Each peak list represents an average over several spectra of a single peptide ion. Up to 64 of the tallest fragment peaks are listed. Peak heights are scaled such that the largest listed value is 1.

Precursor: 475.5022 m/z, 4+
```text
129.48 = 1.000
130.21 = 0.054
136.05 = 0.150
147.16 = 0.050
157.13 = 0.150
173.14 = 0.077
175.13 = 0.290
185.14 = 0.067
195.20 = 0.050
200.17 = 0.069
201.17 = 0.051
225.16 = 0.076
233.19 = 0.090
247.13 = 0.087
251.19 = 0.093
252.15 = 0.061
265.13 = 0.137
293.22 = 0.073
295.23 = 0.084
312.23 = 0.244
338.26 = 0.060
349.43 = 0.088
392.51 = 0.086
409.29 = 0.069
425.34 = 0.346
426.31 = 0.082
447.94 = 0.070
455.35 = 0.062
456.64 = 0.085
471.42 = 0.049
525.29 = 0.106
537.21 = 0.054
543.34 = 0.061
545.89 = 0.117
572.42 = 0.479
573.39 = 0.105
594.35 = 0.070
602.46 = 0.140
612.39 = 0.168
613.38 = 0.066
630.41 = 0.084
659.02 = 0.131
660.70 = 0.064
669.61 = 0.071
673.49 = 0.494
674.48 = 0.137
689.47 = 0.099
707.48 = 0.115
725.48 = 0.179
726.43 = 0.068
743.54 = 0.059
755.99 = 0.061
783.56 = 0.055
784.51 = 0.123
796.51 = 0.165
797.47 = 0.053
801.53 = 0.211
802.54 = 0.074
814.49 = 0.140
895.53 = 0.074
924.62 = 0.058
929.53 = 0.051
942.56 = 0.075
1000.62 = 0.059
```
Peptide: GVEYLHSLAQQTFIHR
Confidence: high
Modified residues: none | Calculated mass: 1897.9799 Da | Matched intensity: 40% | Backbone bonds with an ion: 9 of 15
Explained peaks:
m/z 175.13: y1
m/z 312.23: y2
m/z 425.34: y3
m/z 572.42: y4
m/z 673.49: y5
m/z 801.53: y6
m/z 929.53: y7
m/z 1000.62: y8
m/z 669.61: y11++
m/z 295.23: y2-NH3
m/z 783.56: y6-H2O
m/z 784.51: y6-NH3
m/z 157.13: b2 or y1-H2O
m/z 136.05: immonium Y
m/z 426.31: y3 M+1
m/z 573.39: y4 M+1
m/z 674.48: y5 M+1
m/z 802.54: y6 M+1

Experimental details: Source organism: Zea mays. Fragmentation used: HCD. Low-resolution MS/MS; allow 0.5 m/z on fragment masses.